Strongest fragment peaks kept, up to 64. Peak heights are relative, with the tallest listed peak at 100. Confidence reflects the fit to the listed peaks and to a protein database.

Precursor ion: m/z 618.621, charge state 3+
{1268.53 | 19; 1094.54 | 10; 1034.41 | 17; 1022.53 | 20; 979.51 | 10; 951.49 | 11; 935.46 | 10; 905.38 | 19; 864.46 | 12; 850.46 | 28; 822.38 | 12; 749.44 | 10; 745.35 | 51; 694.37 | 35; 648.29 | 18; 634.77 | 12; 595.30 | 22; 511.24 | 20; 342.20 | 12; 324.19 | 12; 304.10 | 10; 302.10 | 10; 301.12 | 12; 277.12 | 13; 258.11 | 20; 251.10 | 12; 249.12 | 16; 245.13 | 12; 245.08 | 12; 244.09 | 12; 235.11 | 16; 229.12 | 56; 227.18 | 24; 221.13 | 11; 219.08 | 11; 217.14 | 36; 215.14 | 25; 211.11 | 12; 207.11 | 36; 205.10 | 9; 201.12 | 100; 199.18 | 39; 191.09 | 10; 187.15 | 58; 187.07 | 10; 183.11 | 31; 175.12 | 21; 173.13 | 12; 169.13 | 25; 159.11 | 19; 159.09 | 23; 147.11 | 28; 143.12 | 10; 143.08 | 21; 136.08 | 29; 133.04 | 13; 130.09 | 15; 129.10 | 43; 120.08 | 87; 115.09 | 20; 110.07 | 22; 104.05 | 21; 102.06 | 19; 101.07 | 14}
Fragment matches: 147.11 (y1); 511.24 (y4); 648.29 (y5); 745.35 (y6); 905.38 (y7); 1034.41 (y8); 1268.53 (y10); 634.77 (y10^2); 229.12 (b2); 342.20 (b3); 129.10 (y1-H2O); 130.09 (y1-NH3); 211.11 (b2-H2O); 324.19 (b3-H2O); 102.06 (a1); 201.12 (a2); 104.05 (imm(M)); 110.07 (imm(H)); 120.08 (imm(F)); 133.04 (imm(C(cam)))
ID: EVIIMSFEC[Carbamidomethyl]PHC[Carbamidomethyl]GFK
Certainty: 99%
Lower-ranked matches: nothing close
Modified residues: carbamidomethylation on C9 and carbamidomethylation on C12; Calculated mass: 1852.8310 Da; Share of listed intensity explained: 42%; Source protein: Zinc finger-containing protein (ZPR1, Q5A934); Location: 83-97; Protein's organism: Candida albicans; Observed mass: 1852.841 Da; Order taken from the database: E1-V2, I4-M5, S6-F7, C12-F14

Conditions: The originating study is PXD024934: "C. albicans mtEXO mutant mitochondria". This one is from Candida albicans. Sample conditions: material: isolated mitochondria; extract: FASP trypsin digest. The peptides come from proteins digested with trypsin. The mass spectrometer used was LTQ Orbitrap Elite, with HCD as the fragmentation method.